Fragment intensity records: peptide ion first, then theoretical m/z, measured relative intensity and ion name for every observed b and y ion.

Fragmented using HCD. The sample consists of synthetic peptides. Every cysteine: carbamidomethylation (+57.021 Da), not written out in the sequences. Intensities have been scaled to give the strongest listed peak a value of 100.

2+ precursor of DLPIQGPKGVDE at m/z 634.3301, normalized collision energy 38
148.060=87 "y1"
229.118=42 "b2"
263.087=78 "y2"
326.171=46 "b3"
362.156=1 "y3"
415.206=3 "y8++"
419.177=3 "y4"
520.275=14 "y10++"
547.272=21 "y5"
567.314=20 "b5"
644.325=60 "y6"
701.346=100 "y7"
829.405=18 "y8"
906.504=5 "b9"
942.489=25 "y9"
1005.573=2 "b10"
1039.542=27 "y10"

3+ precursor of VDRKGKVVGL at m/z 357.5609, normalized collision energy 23
132.102=31 "y1"
189.123=22 "y2"
215.103=8 "b2"
288.192=1 "y3"
342.711=2 "b6++"
392.245=21 "b7++"
428.790=34 "y8++"
441.780=47 "b8++"
470.290=100 "b9++"
486.303=96 "y9++"
572.377=3 "y6"
684.415=4 "b6"
783.484=4 "b7"

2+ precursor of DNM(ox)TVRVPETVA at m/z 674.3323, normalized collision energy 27
189.123=38 "y2"
230.077=11 "b2"
290.171=9 "y3"
367.169=3 "b6++"
377.113=16 "b3"
416.703=7 "b7++"
465.229=8 "b8++"
478.160=7 "b4"
486.280=3 "y9++"
516.266=46 "y5"
529.750=17 "b9++"
559.797=2 "y10++"
577.229=5 "b5"
580.274=80 "b10++"
615.335=10 "y6"
616.819=2 "y11++"
629.808=28 "b11++"
733.330=28 "b6"
771.436=27 "y7"
832.398=100 "b7"
870.504=11 "y8"
971.552=19 "y9"
1058.494=28 "b9"
1118.587=3 "y10"
1159.541=50 "b10"
1258.610=2 "b11"

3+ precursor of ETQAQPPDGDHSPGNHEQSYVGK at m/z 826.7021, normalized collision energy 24
204.134=1 "y2"
231.098=1 "b2"
303.203=1 "y3"
359.156=4 "b3"
430.193=5 "b4"
553.298=1 "y5"
558.252=8 "b5"
608.291=1 "y11++"
681.357=1 "y6"
720.337=1 "y13++"
806.361=2 "y15++"
863.874=1 "y16++"
912.401=5 "y17++"
960.927=100 "y18++"
1024.956=2 "y19++"
1060.475=7 "y20++"
1061.501=2 "y9"
1124.504=1 "y21++"
1215.575=2 "y11"
1439.666=1 "y13"
1611.715=1 "y15"

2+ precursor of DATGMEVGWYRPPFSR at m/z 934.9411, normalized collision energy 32
175.119=16 "y1"
187.071=3 "b2"
262.151=3 "y2"
288.119=3 "b3"
345.140=5 "b4"
409.219=1 "y3"
476.181=4 "b5"
506.272=2 "y4"
554.788=2 "y8++"
583.299=5 "y9++"
603.325=46 "y5"
605.224=9 "b6"
632.833=23 "y10++"
697.354=2 "y11++"
704.292=3 "b7"
759.426=2 "y6"
761.313=1 "b8"
762.874=2 "y12++"
791.385=6 "y13++"
841.909=5 "y14++"
877.428=100 "y15++"
1108.569=2 "y8"
1165.590=3 "y9"
1264.659=1 "y10"
1266.557=15 "b11"
1393.701=1 "y11"
1694.763=3 "b15"

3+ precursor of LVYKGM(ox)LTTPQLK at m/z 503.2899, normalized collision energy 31
147.113=8 "y1"
213.160=22 "b2"
243.158=3 "y4++"
260.197=9 "y2"
293.682=1 "y5++"
354.691=2 "b6++"
376.223=1 "b3"
388.255=2 "y3"
411.233=1 "b7++"
461.757=2 "b8++"
485.308=32 "y4"
502.776=1 "y9++"
512.281=1 "b9++"
566.823=22 "y10++"
586.356=17 "y5"
624.836=1 "b11++"
648.355=100 "y11++"
687.404=14 "y6"
697.889=27 "y12++"
708.375=6 "b6"
800.488=6 "y7"
821.459=2 "b7"
947.523=2 "y8"
1004.544=20 "y9"
1132.639=1 "y10"